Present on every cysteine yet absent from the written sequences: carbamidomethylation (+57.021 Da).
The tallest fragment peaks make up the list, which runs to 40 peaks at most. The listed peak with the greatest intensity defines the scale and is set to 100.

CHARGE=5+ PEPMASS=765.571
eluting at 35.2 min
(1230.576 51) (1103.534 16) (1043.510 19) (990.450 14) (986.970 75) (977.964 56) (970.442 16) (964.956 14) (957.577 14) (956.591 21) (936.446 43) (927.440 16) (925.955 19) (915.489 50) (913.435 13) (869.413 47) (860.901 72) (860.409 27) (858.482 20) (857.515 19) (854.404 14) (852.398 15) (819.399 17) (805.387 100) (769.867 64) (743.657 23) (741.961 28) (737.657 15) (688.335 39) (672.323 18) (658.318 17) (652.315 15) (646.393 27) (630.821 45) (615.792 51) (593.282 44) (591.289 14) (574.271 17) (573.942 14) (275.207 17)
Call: SKEKLDCELQKDYSFTIQAYDCGKGPDGTNVKK picked at isotope +1
How sure: 90%
PTMs: only the fixed ones; Formula: C164H260N44O57S2; Species: Homo sapiens; Neutral mass: 3822.819 Da (M+1 peak); Order taken from the database: S1-E8, Q10-Y13, S14-F15, C22-K24, G25-D27, G28-V31
Assigned peaks: 275.207: y2; 630.821: y12(2+); 646.393: y6; 658.318: b16(3+); 688.335: y13(2+); 769.867: y14(2+); 805.387: y15(2+); 819.399: b13(2+); 854.404: b14-17(2+); 860.409: y16-18(2+); 860.901: y16-17(2+); 869.413: y16(2+); 915.489: y9; 925.955: y17(2+); 936.446: b15(2+); 977.964: b16-18(2+); 986.970: b16(2+); 990.450: b8; 1043.510: b17(2+); 1103.534: b9

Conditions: Species of origin: Homo sapiens. The sample: strain: primary adipose-derived stem cells; medium: StemPro E8 serum- and albumin-free medium; time: 24 h preconditioning; method: nanoUPLC C18 reversed phase, Q Exactive Plus, positive mode, label-free. The proteins underwent trypsin digestion. Which fragmentation method? HCD.